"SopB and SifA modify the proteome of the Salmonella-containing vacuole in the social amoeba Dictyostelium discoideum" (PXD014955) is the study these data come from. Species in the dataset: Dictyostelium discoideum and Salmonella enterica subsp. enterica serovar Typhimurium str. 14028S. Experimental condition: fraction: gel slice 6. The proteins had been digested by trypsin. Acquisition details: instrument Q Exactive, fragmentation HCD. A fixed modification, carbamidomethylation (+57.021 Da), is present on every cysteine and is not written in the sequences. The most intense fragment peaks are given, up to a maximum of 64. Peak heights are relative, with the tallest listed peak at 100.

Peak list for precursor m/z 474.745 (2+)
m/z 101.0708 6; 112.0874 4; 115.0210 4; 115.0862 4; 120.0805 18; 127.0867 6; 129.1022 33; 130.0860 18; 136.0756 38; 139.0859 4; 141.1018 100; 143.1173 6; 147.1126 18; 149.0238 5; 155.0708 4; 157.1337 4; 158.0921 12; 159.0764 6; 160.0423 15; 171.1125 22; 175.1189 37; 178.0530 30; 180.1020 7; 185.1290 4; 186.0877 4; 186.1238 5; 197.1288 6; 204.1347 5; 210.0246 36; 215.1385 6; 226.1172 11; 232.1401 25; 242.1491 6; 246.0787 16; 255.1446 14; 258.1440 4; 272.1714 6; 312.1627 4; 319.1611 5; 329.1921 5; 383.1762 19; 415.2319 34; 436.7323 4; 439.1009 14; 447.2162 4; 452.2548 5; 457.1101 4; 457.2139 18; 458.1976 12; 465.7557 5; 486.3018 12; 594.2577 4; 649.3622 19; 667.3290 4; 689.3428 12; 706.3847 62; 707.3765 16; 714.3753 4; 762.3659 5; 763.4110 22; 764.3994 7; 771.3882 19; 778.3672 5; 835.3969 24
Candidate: LGALM[Oxidation]QGS[Formyl]K
ID confidence: 40%
Identified fragments: 101.0708 -> immonium Q, 129.1022 -> y1-H2O, 130.0860 -> y1-NH3, 143.1173 -> a2, 147.1126 -> y1, 171.1125 -> b2, 242.1491 -> b3, 319.1611 -> y3, 447.2162 -> y4, 594.2577 -> y5, 714.3753 -> y7-CH4SO, 778.3672 -> y7, 835.3969 -> y8